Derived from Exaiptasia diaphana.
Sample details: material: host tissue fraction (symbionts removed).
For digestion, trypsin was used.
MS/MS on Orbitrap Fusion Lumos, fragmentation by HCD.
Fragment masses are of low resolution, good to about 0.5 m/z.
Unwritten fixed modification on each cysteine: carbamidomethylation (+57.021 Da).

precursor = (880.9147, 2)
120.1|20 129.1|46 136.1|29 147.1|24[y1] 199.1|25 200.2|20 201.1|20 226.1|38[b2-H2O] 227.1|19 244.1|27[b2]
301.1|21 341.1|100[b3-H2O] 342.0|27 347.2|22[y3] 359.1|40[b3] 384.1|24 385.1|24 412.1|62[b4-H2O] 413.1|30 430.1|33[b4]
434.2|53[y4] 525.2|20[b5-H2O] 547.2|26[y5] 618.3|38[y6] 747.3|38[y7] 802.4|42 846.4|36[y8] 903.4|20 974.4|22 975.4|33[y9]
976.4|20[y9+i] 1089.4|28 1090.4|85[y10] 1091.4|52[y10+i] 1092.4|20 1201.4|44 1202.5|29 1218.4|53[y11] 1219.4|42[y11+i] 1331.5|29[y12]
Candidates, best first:
1) ENDALQDEVEALSAEK (confidence 99%)
Matched intensity: 63% | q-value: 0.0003 | Organism: Exaiptasia diaphana | Precursor neutral mass: 1759.815 Da | Order not shown by the fragments: E1-N2, A14-E15